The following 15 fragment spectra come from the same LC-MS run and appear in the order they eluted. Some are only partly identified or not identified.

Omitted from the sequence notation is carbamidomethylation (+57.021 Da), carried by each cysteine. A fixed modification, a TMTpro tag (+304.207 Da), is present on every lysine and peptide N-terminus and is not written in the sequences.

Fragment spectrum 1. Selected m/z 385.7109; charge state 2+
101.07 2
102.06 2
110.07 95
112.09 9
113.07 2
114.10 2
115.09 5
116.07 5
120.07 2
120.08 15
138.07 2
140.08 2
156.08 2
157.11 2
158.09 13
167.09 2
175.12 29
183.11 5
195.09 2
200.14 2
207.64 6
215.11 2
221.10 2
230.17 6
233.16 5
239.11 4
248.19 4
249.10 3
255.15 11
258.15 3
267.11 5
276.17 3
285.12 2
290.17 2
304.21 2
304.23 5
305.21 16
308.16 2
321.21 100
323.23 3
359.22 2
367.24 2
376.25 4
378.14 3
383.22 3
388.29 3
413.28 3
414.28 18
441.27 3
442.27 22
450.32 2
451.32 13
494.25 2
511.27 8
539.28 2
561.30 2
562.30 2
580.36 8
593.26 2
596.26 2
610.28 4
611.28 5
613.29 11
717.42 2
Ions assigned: none made
Call: none found

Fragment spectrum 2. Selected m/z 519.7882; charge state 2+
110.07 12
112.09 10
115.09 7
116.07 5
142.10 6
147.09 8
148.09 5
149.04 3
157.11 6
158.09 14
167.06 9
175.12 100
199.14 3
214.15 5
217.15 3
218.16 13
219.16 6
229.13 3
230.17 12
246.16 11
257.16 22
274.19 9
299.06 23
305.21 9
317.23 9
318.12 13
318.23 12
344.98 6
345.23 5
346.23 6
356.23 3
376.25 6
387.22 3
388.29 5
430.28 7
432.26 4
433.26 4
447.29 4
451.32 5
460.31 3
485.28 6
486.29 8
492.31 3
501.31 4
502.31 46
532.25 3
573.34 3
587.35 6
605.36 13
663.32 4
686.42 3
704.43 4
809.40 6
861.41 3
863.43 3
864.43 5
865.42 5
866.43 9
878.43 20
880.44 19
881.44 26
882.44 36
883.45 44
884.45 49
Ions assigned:
m/z 175.12: y1
m/z 663.32: y6
m/z 376.25: b1
m/z 447.29: b2
m/z 605.36: b4
m/z 704.43: b5
m/z 157.11: y1-H2O
m/z 158.09: y1-NH3
m/z 318.12: y2-NH3
m/z 587.35: b4-H2O
m/z 686.42: b5-H2O
m/z 112.09: imm(R-NH3)
m/z 305.21: cleaved tag
Call: AAASVCR
Probability: 0.65
Competing matches: nothing close

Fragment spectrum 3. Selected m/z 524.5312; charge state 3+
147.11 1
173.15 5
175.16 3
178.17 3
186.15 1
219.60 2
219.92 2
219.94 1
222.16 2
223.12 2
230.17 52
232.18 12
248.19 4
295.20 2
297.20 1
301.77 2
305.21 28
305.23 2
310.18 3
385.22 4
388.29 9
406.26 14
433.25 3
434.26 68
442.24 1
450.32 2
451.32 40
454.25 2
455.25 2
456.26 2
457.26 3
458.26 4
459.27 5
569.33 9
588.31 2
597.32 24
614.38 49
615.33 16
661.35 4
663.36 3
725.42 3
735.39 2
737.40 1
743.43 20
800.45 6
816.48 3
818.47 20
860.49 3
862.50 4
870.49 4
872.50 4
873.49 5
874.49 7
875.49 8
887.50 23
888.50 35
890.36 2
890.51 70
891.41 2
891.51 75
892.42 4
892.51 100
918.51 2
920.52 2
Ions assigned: none made
Call: not identified

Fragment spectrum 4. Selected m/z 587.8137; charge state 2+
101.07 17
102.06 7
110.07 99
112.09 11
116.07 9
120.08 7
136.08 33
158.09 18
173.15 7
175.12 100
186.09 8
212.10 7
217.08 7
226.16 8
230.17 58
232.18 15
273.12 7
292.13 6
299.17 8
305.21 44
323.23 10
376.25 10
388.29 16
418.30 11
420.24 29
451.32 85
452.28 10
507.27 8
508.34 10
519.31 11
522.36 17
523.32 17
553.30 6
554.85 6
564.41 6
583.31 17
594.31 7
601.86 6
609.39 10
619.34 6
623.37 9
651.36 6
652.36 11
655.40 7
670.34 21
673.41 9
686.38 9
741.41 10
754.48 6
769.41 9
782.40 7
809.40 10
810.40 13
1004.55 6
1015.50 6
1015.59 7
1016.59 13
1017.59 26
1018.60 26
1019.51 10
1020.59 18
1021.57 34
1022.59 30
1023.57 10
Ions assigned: none made
Call: unidentified

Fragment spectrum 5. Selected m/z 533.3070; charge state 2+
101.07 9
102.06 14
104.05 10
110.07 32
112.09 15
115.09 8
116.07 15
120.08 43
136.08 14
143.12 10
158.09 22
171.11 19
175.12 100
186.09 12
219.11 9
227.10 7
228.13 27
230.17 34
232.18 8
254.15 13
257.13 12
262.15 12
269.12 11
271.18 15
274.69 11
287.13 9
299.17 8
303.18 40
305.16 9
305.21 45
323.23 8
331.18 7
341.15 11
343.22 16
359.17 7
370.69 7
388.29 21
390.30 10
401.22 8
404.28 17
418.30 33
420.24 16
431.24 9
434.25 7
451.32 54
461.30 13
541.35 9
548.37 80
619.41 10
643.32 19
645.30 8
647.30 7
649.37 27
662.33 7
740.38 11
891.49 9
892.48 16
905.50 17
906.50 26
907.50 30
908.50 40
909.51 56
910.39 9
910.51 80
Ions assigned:
m/z 175.12: y1
m/z 662.33: y6
m/z 404.28: b1
m/z 461.30: b2
m/z 649.37: b4
m/z 891.49: b6
m/z 158.09: y1-NH3
m/z 287.13: y2-NH3
m/z 645.30: y6-NH3
m/z 102.06: imm(E)
m/z 104.05: imm(M)
m/z 112.09: imm(R-NH3)
m/z 305.21: cleaved tag
Call: VGMGIER
Probability: 0.35
Competing matches: nothing close

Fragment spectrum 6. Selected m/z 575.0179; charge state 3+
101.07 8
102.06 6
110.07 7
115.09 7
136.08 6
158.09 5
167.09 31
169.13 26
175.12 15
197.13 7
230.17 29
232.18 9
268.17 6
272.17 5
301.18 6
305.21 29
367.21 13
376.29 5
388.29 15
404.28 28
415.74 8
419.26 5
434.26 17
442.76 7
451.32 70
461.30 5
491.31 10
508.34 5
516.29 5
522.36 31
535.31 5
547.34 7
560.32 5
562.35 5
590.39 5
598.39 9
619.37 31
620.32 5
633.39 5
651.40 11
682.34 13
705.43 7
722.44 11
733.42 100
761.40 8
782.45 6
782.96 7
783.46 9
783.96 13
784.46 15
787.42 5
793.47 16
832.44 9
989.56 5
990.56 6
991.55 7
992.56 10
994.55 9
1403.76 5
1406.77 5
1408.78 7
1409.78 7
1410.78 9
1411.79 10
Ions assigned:
m/z 451.32: y1
m/z 722.44: y4
m/z 793.47: y5
m/z 434.26: b1
m/z 547.34: b2
m/z 633.39: a3
m/z 102.06: imm(E)
m/z 305.21: cleaved tag
Call: ELNRLAGVDK
Probability: 0.80
Competing matches: nothing close

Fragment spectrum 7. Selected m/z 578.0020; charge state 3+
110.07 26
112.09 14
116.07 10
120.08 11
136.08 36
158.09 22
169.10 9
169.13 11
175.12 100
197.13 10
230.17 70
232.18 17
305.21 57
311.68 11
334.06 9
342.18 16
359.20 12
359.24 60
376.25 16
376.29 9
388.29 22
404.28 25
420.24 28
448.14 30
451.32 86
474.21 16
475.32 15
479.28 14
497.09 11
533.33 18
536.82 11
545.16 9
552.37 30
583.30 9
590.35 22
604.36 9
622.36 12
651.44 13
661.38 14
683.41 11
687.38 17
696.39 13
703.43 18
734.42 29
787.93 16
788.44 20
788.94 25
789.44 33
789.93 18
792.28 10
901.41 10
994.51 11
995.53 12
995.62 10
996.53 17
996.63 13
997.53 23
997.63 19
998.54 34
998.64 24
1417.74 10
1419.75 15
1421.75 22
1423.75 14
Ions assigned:
m/z 175.12: y1
m/z 359.24: y3
m/z 420.24: b1
m/z 536.82: b4²⁺
m/z 687.38: b7²⁺
m/z 158.09: y1-NH3
m/z 112.09: imm(R-NH3)
m/z 136.08: imm(Y)
m/z 305.21: cleaved tag
Call: DKGYVSDLAR
Probability: 0.55
Competing matches: nothing close

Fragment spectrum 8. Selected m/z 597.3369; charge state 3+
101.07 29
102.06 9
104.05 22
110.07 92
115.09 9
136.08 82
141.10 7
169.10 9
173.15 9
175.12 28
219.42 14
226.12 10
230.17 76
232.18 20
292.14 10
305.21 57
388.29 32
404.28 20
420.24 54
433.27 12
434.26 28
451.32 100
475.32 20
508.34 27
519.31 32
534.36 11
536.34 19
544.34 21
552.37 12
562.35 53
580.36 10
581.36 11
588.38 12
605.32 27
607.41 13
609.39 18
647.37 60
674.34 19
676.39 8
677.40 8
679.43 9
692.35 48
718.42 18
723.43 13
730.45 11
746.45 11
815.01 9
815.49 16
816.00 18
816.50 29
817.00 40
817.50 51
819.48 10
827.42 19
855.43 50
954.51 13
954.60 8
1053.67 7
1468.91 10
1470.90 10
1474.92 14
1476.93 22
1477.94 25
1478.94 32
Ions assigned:
m/z 451.32: y1
m/z 552.37: y2
m/z 609.39: y3
m/z 723.43: y4
m/z 433.27: b1
m/z 605.32: b3
m/z 692.35: b4
m/z 534.36: y2-H2O
m/z 819.48: y5-NH3
m/z 674.34: b4-H2O
m/z 101.07: imm(Q)
m/z 136.08: imm(Y)
m/z 305.21: cleaved tag
Call: QGDSYVINGTK
Probability: 0.98
Competing matches: nothing close

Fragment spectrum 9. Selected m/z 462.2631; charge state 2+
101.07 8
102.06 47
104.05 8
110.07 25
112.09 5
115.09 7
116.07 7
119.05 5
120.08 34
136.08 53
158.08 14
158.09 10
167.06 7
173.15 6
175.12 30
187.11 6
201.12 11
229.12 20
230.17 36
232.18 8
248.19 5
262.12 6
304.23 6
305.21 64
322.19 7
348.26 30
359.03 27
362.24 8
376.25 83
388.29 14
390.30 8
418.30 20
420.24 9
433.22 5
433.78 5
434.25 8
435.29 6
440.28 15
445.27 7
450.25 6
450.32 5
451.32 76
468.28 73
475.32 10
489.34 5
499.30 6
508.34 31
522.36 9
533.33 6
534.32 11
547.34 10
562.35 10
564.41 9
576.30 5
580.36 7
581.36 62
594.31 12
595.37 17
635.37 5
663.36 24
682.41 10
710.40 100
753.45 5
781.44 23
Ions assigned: none made
Call: unknown

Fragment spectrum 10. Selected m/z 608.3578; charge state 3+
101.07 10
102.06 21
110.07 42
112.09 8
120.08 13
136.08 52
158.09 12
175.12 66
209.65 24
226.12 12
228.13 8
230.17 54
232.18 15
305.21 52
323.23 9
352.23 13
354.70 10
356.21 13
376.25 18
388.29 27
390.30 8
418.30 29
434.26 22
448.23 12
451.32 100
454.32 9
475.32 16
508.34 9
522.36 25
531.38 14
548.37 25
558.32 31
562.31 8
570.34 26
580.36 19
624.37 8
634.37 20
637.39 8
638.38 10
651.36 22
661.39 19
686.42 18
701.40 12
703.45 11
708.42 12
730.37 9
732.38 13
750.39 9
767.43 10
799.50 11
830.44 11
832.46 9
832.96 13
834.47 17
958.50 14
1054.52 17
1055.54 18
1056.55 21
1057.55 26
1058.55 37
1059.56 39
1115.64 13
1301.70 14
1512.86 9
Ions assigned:
m/z 451.32: y1
m/z 522.36: y2
m/z 637.39: y3
m/z 708.42: y4
m/z 703.45: b3
m/z 352.23: b3²⁺
m/z 1115.64: b7
m/z 558.32: b7²⁺
m/z 1301.70: b9
m/z 651.36: b9²⁺
m/z 686.42: b3-NH3
m/z 799.50: b4-NH3
m/z 102.06: imm(E)
m/z 112.09: imm(R-NH3)
m/z 305.21: cleaved tag
Call: RLELPSDADAK
Probability: 0.65
Competing matches: nothing close

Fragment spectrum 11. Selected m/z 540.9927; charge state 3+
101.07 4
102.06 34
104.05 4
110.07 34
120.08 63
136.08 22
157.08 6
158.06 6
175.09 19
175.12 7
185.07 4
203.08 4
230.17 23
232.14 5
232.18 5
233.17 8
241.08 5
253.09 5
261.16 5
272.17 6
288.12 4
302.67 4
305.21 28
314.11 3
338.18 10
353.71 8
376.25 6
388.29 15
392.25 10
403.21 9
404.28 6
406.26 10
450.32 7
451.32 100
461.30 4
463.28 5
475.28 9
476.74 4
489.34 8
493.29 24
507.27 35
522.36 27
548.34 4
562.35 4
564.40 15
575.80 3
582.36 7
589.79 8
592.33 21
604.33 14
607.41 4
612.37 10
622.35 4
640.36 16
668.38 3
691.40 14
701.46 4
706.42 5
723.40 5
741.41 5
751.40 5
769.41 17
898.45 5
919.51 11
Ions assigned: none made
Call: no peptide assigned

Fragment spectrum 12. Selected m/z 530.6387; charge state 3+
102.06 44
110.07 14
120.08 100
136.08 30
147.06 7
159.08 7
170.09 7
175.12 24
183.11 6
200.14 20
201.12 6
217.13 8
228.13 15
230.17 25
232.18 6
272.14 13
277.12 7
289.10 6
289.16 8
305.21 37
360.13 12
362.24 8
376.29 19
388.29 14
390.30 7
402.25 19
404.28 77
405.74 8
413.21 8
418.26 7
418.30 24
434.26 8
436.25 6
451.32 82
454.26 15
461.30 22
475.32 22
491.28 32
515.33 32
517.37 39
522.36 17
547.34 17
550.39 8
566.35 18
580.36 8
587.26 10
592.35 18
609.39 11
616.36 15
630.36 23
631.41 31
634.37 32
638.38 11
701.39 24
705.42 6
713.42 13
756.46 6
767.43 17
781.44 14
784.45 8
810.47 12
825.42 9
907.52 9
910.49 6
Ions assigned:
m/z 451.32: y1
m/z 522.36: y2
m/z 609.39: y3
m/z 418.30: b1
m/z 547.34: b2
m/z 634.37: b3
m/z 781.44: b4
m/z 910.49: b5
m/z 616.36: b3-H2O
m/z 390.30: a1
m/z 102.06: imm(E)
m/z 120.08: imm(F)
m/z 305.21: cleaved tag
Call: LESFEASAK
Probability: 0.98
Competing matches: nothing close

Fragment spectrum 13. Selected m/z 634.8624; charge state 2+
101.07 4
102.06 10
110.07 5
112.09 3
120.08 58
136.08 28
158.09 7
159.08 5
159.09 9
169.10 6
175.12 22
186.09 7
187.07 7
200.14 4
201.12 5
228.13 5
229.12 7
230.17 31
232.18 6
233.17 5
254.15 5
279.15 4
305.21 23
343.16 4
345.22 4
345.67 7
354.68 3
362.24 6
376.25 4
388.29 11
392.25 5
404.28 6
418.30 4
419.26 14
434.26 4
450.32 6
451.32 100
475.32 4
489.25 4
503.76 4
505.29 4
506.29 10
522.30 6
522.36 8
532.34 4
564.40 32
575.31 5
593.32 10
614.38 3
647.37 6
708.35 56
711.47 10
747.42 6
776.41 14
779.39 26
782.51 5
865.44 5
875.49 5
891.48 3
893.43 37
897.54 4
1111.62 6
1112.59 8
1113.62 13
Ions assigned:
m/z 175.12: y1
m/z 522.30: y4
m/z 434.26: b1
m/z 505.29: b2
m/z 747.42: b4
m/z 158.09: y1-NH3
m/z 102.06: imm(E)
m/z 112.09: imm(R-NH3)
m/z 120.08: imm(F)
m/z 305.21: cleaved tag
Call: EAIELFSR
Probability: 0.30
Competing matches: nothing close
Apparently also in the isolation window: GGSSDANIDAFIK [z=3] - b2 419.26, y1 451.32, b3 506.29, y2 564.40, b4 593.32, b5 708.35, y3 711.47, b6 779.39, y4 782.51, b7 893.43, y5 897.54

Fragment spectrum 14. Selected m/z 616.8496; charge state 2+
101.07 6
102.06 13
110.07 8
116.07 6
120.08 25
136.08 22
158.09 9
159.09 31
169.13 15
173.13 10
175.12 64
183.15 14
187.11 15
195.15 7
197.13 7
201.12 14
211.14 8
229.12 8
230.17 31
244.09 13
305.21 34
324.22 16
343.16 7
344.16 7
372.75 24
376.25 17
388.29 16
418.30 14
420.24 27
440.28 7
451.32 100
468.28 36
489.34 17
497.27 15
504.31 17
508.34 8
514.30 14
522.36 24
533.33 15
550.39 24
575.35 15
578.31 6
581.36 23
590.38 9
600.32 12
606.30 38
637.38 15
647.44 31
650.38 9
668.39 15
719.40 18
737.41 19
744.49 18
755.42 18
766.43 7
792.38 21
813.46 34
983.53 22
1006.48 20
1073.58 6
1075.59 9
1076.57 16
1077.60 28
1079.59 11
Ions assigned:
m/z 175.12: y1
m/z 514.30: y4
m/z 813.46: y6
m/z 420.24: b1
m/z 533.33: b2
m/z 719.40: b3
m/z 158.09: y1-NH3
m/z 497.27: y4-NH3
m/z 102.06: imm(E)
m/z 159.09: imm(W)
m/z 305.21: cleaved tag
Call: DLWPIER
Probability: 0.45
Competing matches: nothing close
Apparently also in the isolation window: DGEWVDVPPVK [z=3] - y1 451.32, y2 550.39, b3 606.30, y3 647.44, y4 744.49, b4 792.38, b6 1006.48

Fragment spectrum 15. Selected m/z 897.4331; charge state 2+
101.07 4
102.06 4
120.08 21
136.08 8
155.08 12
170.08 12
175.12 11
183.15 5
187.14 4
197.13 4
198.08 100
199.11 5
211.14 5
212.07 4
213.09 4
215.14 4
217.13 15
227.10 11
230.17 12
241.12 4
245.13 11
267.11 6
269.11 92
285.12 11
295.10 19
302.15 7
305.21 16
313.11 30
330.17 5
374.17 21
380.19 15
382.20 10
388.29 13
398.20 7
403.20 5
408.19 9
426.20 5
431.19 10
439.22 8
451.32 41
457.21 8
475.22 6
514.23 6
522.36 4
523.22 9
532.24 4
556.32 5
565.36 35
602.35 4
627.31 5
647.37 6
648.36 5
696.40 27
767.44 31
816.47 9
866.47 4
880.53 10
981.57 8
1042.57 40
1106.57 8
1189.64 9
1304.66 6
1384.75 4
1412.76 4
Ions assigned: none made
Call: none found

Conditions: The sample was obtained from Arabidopsis thaliana. The study asks how autophagy contributes to acquired thermotolerance in Arabidopsis lacking the HSP70 co-chaperone FES1a. atg7 and atg7 fes1a seedlings were heat-acclimated, exposed to lethal heat stress and allowed to recover for 24 h, with unstressed seedlings as controls, in three biological replicates. Proteomes were compared by TMT quantitative proteomics. Proteins were digested with trypsin. Which instrument and fragmentation? Q Exactive HF and HCD.